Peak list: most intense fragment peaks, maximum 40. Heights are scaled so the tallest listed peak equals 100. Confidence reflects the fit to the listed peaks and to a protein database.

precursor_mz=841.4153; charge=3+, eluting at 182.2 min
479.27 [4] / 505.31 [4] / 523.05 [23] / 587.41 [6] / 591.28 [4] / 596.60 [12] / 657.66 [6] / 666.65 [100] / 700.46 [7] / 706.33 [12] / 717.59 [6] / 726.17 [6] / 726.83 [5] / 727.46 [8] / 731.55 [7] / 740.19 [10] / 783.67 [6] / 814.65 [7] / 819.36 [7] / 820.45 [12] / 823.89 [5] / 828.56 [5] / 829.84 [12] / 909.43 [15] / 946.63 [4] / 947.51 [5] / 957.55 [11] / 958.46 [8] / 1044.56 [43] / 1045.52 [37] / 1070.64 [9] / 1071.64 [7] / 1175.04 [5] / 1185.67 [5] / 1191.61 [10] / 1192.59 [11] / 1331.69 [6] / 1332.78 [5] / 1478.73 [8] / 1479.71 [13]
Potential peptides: {"(+229.16)-EEVLQELNM(+15.99)FPQLDDEATR": 0.99}
Modified residues: a TMT 6/10/11-plex tag on the N-terminus and oxidation on M9; Chemical formula: C105[13C]4H173N26[15N]O39S; Theoretical neutral mass: 2521.2209 Da; Error: +1.2 ppm; Explained intensity: 67%; Backbone bonds with an ion: 10 of 18; Precursor neutral mass: 2521.224 Da; Residues whose order the peaks leave open: E1-L4, N8-M9, D15-R19
Peak identities: 523.05: y9^2+, 591.28: y5, 596.60: y10^2+, 666.65: b9^2+, 700.46: b4, 706.33: y6, 726.83: y12^2+, 740.19: b10^2+, 783.67: y13^2+, 819.36: y7, 828.56: b5, 909.43: b13^2+, 947.51: y8, 957.55: b6, 958.46: b6 isotope, 1044.56: y9, 1070.64: b7, 1071.64: b7 isotope, 1191.61: y10, 1331.69: b9, 1332.78: b9 isotope, 1478.73: b10

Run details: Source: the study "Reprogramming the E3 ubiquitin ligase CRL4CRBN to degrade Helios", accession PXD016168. Species sampled: Homo sapiens. Conditions of this sample: run type: fraction series; strain: Jurkat; material: cells; health: T-cell acute lymphoblastic leukemia cell line; time: 4 hours; tmt channels: vehicle (DMSO) x3, ALV1 1 µM, ALV2 1 µM; fraction: 7. Peptides were generated by digestion with trypsin. Acquisition details: instrument Orbitrap Fusion Lumos, fragmentation CID. Expect fragment mass errors of up to 0.5 m/z.